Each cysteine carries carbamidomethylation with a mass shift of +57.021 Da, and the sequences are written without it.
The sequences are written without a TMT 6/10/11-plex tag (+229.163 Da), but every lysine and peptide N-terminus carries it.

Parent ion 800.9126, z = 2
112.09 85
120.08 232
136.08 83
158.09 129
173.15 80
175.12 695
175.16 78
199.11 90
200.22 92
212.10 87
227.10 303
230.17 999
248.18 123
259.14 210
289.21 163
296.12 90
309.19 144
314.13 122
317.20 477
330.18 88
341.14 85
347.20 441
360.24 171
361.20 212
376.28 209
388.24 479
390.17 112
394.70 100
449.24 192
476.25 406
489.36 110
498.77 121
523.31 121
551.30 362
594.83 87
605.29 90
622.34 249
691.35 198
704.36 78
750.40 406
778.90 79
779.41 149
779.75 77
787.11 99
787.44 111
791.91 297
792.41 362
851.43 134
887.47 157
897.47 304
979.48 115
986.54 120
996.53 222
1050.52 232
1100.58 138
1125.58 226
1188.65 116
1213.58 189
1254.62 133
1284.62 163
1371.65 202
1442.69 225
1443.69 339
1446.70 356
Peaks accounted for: 112.09 [imm. R-NH3], 120.08 [imm. F], 136.08 [imm. Y], 158.09 [y1-NH3], 175.12 [y1], 230.17 [tag ion], 259.14 [y2-NH3], 289.21 [a1], 317.20 [b1], 330.18 [y3-NH3], 347.20 [y3], 360.24 [a2], 388.24 [b2], 476.25 [y4], 523.31 [a3], 551.30 [b3], 605.29 [y5], 622.34 [b4], 704.36 [y6], 750.40 [b5], 791.91 [prec-H2O^2+], 792.41 [prec-NH3^2+], 851.43 [y7], 897.47 [b6], 979.48 [y8], 996.53 [b7], 1050.52 [y9], 1125.58 [b8], 1213.58 [y10], 1254.62 [b9], 1284.62 [y11]
Best match: SAYAQFVEEATR [very strong, 99%]
Modifications: only the fixed ones
Mass error: +0.7 ppm
Intensity explained: 63%
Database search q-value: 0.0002
Order not shown by the fragments: A10-T11

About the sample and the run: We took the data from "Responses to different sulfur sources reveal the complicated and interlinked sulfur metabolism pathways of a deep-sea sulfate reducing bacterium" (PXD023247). The sample analysed here came from Oceanidesulfovibrio marinus. The sample: run type: fraction series; strain: CS1; material: cells. The digestion used trypsin. Acquisition: HCD on Q Exactive Plus.